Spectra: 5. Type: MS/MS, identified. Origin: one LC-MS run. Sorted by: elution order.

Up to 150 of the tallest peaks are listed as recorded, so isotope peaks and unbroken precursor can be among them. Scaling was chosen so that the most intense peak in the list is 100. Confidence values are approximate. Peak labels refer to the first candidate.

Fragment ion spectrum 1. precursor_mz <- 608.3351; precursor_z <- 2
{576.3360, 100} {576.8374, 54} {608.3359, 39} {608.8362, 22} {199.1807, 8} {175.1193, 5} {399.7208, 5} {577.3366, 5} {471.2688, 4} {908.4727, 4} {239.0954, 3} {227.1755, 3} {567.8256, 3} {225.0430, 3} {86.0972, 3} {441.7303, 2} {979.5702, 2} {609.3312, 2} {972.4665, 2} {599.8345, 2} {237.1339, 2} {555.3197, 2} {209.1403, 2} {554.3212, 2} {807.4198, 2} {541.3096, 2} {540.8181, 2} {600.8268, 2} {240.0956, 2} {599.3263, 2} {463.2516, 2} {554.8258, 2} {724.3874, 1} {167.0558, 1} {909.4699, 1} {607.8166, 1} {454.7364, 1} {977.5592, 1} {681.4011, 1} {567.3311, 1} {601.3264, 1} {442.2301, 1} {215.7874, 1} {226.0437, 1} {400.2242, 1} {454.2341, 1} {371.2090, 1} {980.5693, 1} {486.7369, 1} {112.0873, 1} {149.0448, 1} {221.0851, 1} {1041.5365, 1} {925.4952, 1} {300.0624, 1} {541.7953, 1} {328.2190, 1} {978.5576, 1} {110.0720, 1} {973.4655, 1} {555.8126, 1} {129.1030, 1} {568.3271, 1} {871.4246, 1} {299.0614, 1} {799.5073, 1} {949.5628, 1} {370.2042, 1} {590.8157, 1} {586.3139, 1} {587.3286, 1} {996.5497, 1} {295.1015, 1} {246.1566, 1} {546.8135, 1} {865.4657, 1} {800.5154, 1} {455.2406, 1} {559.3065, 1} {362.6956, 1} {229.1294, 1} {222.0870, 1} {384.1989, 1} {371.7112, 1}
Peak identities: {"175.1193": "y(1) +R", "246.1566": "y(2) +A", "471.2688": "y(4) +PQ", "371.2090": "y(6)++ +NR", "227.1755": "b(2) +LI", "328.2190": "b(3) +T", "1041.5365": "b(9)", "229.1294": "y(2)-NH3", "454.2341": "y(4)-NH3", "724.3874": "y(6)-NH3", "362.6956": "y(6)-NH3++", "871.4246": "y(7)-NH3", "925.4952": "y(8)-CH4SO", "972.4665": "y(8)-NH3", "486.7369": "y(8)-NH3++", "681.4011": "b(6)-CH4SO", "977.5592": "b(9)-CH4SO", "199.1807": "a(2)", "576.3360": "prec-CH4SO++", "599.3263": "prec-H2O++", "608.3359": "prec++", "86.0972": "immonium L/I", "112.0873": "immonium R-NH3", "371.7112": "y(6)++ isotope", "455.2406": "y(4)-NH3 isotope", "576.8374": "prec-CH4SO++ isotope", "577.3366": "prec-CH4SO++ 2nd isotope", "608.8362": "prec++ isotope", "973.4655": "y(8)-NH3 isotope", "978.5576": "b(9)-CH4SO isotope"}
Best match: LITM(ox)NRPQAR, probability 90%

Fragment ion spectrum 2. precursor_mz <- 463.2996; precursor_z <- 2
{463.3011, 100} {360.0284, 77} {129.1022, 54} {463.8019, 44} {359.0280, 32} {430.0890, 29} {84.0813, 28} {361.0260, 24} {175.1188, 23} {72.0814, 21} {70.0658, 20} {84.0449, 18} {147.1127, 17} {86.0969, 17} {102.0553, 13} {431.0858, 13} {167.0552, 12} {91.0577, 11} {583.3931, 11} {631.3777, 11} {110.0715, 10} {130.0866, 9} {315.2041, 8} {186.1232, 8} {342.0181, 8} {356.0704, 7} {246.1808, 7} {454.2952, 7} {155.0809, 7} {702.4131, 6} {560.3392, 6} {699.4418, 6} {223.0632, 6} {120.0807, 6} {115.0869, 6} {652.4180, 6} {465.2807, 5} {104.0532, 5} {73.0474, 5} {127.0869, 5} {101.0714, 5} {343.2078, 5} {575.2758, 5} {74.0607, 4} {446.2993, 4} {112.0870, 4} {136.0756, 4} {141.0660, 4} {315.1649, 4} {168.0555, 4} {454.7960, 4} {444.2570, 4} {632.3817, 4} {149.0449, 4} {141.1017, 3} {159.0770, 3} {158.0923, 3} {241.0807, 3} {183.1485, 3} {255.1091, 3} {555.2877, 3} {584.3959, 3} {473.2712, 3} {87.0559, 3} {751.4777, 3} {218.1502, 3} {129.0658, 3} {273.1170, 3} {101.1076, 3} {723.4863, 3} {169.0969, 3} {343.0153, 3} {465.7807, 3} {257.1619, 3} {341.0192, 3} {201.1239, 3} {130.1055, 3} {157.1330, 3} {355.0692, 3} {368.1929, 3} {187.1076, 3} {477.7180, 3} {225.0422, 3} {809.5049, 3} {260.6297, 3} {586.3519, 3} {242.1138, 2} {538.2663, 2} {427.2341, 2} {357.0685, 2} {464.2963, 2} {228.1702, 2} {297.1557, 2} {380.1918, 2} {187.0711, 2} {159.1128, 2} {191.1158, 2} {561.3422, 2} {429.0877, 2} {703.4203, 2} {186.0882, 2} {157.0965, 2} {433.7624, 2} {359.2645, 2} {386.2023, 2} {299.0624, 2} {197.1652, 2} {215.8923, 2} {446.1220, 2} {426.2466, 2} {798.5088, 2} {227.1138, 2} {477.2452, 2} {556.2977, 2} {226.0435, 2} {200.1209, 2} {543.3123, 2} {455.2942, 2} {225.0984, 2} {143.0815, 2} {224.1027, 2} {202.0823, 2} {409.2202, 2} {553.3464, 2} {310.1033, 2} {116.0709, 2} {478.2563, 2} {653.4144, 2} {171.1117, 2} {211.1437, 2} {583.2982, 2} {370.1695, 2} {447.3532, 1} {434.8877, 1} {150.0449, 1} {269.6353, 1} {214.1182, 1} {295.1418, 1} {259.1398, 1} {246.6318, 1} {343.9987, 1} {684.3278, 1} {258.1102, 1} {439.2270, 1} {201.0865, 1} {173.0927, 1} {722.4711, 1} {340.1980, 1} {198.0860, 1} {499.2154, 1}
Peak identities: {"175.1188": "y(1) +R", "583.3931": "y(5)", "187.1076": "b(2) +VS", "343.2078": "b(3) +R", "553.3464": "b(5) +PL", "652.4180": "b(6) +V", "751.4777": "b(7) +V", "158.0923": "y(1)-NH3", "257.1619": "y(2)-NH3", "722.4711": "y(6)-NH3", "809.5049": "y(7)-NH3", "169.0969": "b(2)-H2O", "159.1128": "a(2)", "723.4863": "a(7)", "454.2952": "prec-H2O++", "463.3011": "prec++", "70.0658": "immonium P", "72.0814": "immonium V", "86.0969": "immonium L/I", "112.0870": "immonium R-NH3", "454.7960": "prec-H2O++ isotope", "455.2942": "prec-H2O++ 2nd isotope", "463.8019": "prec++ isotope", "584.3959": "y(5) isotope"}
Best match: VSRPLVVR, probability 90%

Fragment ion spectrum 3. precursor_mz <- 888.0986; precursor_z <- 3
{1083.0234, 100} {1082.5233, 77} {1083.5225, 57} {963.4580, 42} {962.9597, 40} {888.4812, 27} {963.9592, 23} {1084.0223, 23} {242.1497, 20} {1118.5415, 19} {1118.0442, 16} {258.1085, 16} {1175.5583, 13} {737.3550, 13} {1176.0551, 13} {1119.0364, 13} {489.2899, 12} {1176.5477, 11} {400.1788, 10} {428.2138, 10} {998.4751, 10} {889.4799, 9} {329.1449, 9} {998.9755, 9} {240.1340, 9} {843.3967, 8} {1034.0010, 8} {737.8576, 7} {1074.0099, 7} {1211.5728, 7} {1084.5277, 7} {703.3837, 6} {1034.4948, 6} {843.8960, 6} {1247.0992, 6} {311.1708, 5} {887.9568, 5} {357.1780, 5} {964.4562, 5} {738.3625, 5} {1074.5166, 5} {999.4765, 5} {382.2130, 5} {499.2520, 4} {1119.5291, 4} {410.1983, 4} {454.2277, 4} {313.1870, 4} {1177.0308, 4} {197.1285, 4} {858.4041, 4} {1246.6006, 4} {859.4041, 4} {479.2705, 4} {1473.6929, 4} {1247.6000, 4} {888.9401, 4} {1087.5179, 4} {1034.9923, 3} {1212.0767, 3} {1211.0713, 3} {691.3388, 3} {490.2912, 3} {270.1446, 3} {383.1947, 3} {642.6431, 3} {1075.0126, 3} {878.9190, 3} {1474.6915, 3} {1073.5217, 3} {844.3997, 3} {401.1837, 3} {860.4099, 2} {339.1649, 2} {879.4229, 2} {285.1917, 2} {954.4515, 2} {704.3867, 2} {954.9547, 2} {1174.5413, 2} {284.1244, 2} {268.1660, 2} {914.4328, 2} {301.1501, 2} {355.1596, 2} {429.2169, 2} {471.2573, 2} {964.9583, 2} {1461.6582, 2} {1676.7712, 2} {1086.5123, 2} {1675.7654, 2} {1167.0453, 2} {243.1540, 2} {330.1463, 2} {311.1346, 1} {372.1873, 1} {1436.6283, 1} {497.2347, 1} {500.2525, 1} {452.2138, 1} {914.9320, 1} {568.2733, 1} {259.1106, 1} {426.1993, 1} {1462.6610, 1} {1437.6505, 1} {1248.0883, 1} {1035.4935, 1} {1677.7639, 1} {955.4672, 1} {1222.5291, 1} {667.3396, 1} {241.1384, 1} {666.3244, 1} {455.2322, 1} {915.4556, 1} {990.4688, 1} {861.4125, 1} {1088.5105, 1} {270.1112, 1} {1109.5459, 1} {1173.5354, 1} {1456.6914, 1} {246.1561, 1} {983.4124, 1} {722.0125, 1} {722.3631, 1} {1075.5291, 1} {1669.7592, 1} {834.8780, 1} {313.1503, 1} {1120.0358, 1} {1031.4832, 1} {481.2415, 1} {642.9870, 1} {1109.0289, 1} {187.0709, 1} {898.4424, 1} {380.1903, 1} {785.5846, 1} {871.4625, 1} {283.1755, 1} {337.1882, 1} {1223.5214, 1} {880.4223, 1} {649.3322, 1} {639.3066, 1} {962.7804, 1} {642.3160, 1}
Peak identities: {"489.2899": "y(4)", "703.3837": "y(6) +VD", "915.4556": "y(8) +PD", "1473.6929": "y(15)", "737.3550": "y(15)++", "843.3967": "y(17)++ +PD", "878.9190": "y(18)++ +A", "914.4328": "y(19)++ +A", "962.9597": "y(20)++ +P", "998.4751": "y(21)++ +A", "1034.0010": "y(22)++ +A", "1082.5233": "y(23)++ +P", "1118.0442": "y(24)++ +A", "1175.5583": "y(25)++ +D", "1211.0713": "y(26)++ +A", "1246.6006": "y(27)++ +A", "242.1497": "b(3) +AVA", "313.1870": "b(4) +A", "428.2138": "b(5) +D", "499.2520": "b(6) +A", "667.3396": "b(8) +PA", "898.4424": "y(8)-NH3", "1211.5728": "y(12)-NH3", "1456.6914": "y(15)-NH3", "834.8780": "y(17)-NH3++", "954.4515": "y(20)-NH3++", "1073.5217": "y(23)-H2O++", "1074.0099": "y(23)-NH3++", "1109.0289": "y(24)-H2O++", "1167.0453": "y(25)-NH3++", "410.1983": "b(5)-H2O", "481.2415": "b(6)-H2O", "649.3322": "b(8)-H2O", "285.1917": "a(4)", "471.2573": "a(6)", "187.0709": "AD internal", "240.1340": "APA internal", "258.1085": "AAD internal", "284.1244": "DAP internal", "311.1708": "APAA internal", "329.1449": "AADA internal", "337.1882": "PAAP internal", "355.1596": "ADAP internal", "357.1780": "VAAD internal", "383.1947": "APDV internal", "452.2138": "PAAPD internal", "241.1384": "APA internal isotope", "243.1540": "b(3) isotope", "259.1106": "AAD internal isotope", "330.1463": "AADA internal isotope", "429.2169": "b(5) isotope", "490.2912": "y(4) isotope", "500.2525": "b(6) isotope", "704.3867": "y(6) isotope", "737.8576": "y(15)++ isotope", "738.3625": "y(15)++ 2nd isotope", "843.8960": "y(17)++ isotope", "844.3997": "y(17)++ 2nd isotope", "879.4229": "y(18)++ isotope", "914.9320": "y(19)++ isotope", "954.9547": "y(20)-NH3++ isotope", "963.4580": "y(20)++ isotope", "963.9592": "y(20)++ 2nd isotope", "964.4562": "y(20)++ 3rd isotope", "998.9755": "y(21)++ isotope", "999.4765": "y(21)++ 2nd isotope", "1034.4948": "y(22)++ isotope", "1034.9923": "y(22)++ 2nd isotope", "1035.4935": "y(22)++ 3rd isotope", "1074.5166": "y(23)-NH3++ isotope", "1075.0126": "y(23)-NH3++ 2nd isotope", "1083.0234": "y(23)++ isotope", "1083.5225": "y(23)++ 2nd isotope", "1084.0223": "y(23)++ 3rd isotope", "1118.5415": "y(24)++ isotope", "1119.0364": "y(24)++ 2nd isotope", "1119.5291": "y(24)++ 3rd isotope", "1176.0551": "y(25)++ isotope", "1176.5477": "y(25)++ 2nd isotope", "1247.0992": "y(27)++ isotope", "1247.6000": "y(27)++ 2nd isotope", "1474.6915": "y(15) isotope"}
Best match: AVAADAPAAPAAPDTSGGQGAPDVDSARR, probability 99%

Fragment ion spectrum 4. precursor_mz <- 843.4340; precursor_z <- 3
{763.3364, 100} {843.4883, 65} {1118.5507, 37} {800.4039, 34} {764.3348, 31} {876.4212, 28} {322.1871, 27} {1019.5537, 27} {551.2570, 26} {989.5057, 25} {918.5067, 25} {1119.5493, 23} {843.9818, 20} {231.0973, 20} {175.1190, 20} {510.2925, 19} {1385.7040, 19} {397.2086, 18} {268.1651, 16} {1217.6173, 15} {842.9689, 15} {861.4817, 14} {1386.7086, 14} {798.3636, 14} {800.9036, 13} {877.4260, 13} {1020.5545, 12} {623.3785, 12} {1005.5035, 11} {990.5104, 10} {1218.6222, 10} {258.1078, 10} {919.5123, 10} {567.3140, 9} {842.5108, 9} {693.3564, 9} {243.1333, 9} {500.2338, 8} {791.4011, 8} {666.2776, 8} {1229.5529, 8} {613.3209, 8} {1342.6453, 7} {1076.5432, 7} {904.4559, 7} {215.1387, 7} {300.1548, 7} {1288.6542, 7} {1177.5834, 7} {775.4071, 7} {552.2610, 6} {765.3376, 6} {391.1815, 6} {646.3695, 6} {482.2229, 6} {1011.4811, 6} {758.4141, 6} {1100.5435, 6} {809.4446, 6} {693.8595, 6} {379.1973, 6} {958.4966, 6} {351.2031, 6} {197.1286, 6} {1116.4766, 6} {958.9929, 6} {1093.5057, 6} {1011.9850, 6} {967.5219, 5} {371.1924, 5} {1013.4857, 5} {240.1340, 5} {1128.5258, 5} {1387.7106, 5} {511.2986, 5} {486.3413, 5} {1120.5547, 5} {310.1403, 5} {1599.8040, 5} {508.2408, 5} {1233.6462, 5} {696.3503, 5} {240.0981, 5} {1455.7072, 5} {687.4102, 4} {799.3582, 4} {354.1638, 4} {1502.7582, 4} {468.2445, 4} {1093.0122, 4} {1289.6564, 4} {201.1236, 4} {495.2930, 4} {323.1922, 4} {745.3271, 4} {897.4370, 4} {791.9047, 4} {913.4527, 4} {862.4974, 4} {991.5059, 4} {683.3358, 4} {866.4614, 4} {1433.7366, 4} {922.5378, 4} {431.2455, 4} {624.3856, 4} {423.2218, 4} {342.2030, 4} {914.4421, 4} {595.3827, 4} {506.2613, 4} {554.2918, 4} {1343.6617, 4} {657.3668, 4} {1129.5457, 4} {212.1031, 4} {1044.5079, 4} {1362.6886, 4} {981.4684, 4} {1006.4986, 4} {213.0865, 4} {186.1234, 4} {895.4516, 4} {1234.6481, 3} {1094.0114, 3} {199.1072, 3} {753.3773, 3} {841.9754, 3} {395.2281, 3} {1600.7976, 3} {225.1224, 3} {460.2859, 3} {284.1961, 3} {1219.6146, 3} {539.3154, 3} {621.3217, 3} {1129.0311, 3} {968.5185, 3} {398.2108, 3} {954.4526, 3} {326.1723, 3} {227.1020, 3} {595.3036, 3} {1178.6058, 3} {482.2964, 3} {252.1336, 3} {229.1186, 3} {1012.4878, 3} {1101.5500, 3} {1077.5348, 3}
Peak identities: {"175.1190": "y(1) +R", "486.3413": "y(4) +VIV", "861.4817": "y(7) +PYD", "431.2455": "y(7)++", "918.5067": "y(8) +G", "1019.5537": "y(9) +T", "1233.6462": "y(11) +DV", "1362.6886": "y(12) +E", "1433.7366": "y(13) +A", "958.4966": "y(18)++", "243.1333": "b(2) +EI", "500.2338": "b(4) +EQ", "613.3209": "b(5) +I", "866.4614": "b(8) +PGV", "967.5219": "b(9) +T", "225.1224": "b(2)-H2O", "354.1638": "b(3)-H2O", "482.2229": "b(4)-H2O", "595.3036": "b(5)-H2O", "215.1387": "a(2)", "919.5123": "y(8) isotope", "958.9929": "y(18)++ isotope", "968.5185": "b(9) isotope", "1020.5545": "y(9) isotope", "1234.6481": "y(11) isotope"}
Best match: EIEQIPGVTQAEDVTGPYDVIVR, probability 99%
Probable second peptide in the scan: GLEPAVELLPDGGDFR [z=2] - b(3) 300.1548, y(2) 322.1871, b(4) 397.2086, b(5) 468.2445, y(5) 551.2570, b(6) 567.3140, y(7) 763.3364, b(8) 809.4446, y(8) 876.4212, y(9) 989.5057, y(10) 1118.5507, y(11) 1217.6173, y(12) 1288.6542, y(13) 1385.7040

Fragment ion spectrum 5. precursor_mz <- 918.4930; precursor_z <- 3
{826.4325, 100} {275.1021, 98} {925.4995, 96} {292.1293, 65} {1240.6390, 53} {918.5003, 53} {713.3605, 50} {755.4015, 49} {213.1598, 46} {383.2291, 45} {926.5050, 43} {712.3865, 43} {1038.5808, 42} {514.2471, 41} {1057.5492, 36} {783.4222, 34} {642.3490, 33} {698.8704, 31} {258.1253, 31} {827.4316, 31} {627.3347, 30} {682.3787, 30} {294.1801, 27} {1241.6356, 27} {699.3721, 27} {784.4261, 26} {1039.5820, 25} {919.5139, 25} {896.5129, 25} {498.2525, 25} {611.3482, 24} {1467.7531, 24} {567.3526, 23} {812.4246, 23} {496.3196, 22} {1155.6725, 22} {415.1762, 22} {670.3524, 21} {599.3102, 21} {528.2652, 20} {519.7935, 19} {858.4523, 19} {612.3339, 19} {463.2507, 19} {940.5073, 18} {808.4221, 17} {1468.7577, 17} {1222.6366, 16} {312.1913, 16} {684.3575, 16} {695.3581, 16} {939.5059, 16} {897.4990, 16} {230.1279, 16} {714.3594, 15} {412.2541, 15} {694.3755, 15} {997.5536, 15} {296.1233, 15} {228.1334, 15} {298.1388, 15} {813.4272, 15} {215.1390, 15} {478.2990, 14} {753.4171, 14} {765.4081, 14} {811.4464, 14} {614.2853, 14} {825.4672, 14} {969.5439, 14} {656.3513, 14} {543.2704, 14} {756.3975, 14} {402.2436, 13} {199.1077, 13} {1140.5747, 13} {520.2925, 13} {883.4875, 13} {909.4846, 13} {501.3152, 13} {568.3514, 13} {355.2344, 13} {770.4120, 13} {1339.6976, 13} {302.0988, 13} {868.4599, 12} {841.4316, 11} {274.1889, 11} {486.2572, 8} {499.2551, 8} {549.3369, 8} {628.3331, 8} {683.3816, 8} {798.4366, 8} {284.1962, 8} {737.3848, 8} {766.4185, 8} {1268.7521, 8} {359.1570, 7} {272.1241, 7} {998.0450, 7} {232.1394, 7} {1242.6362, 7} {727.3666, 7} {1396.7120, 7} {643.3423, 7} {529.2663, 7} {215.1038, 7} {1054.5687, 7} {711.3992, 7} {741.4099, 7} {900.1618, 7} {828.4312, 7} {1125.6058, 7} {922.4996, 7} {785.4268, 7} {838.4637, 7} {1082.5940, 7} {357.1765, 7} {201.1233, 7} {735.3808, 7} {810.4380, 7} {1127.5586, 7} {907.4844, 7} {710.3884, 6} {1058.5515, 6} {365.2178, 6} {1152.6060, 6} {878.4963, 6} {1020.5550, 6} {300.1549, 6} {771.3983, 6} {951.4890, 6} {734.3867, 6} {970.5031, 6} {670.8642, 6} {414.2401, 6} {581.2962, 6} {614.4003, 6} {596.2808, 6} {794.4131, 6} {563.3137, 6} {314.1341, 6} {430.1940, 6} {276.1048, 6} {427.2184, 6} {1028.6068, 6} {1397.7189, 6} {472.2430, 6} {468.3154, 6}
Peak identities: {"292.1293": "y(2) +WS", "213.1598": "b(2) +IV", "514.2471": "b(5) +DGE", "627.3347": "b(6) +L", "684.3575": "b(7) +G", "755.4015": "b(8) +A", "826.4325": "b(9) +A", "925.4995": "b(10) +V", "1038.5808": "b(11) +L", "1125.6058": "b(12) +S", "1240.6390": "b(13) +D", "1339.6976": "b(14) +V", "1396.7120": "b(15) +G", "1467.7531": "b(16) +A", "642.3490": "y(6)-H2O", "737.3848": "b(8)-H2O", "808.4221": "b(9)-H2O", "907.4844": "b(10)-H2O", "1020.5550": "b(11)-H2O", "1222.6366": "b(13)-H2O", "486.2572": "a(5)", "798.4366": "a(9)", "897.4990": "a(10)", "228.1334": "VGA internal", "272.1241": "VDG internal", "284.1962": "AVL internal", "294.1801": "PTL-H2O internal", "296.1233": "TDP-H2O internal", "300.1549": "GEL internal", "302.0988": "DGE internal", "312.1913": "PTL internal", "314.1341": "TDP internal", "355.2344": "AAVL internal", "357.1765": "GELG internal", "359.1570": "SDVG internal", "383.2291": "PTLA internal", "427.2184": "LTDP internal", "567.3526": "PTLALA internal", "568.3514": "PTLALA internal isotope", "628.3331": "b(6) isotope", "827.4316": "b(9) isotope", "828.4312": "b(9) 2nd isotope", "926.5050": "b(10) isotope", "1039.5820": "b(11) isotope", "1241.6356": "b(13) isotope", "1242.6362": "b(13) 2nd isotope", "1397.7189": "b(15) isotope", "1468.7577": "b(16) isotope"}
Best match: IVDGELGAAVLSDVGAVLTDPTLALAWS, probability 99%

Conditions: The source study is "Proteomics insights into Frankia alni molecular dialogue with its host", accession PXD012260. The sample analysed here came from Frankia alni ACN14a. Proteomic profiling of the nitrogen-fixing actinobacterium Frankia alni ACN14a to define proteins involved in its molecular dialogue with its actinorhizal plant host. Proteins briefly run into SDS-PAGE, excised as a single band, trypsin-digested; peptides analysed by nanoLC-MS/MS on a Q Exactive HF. Enzymatic digestion was performed using trypsin.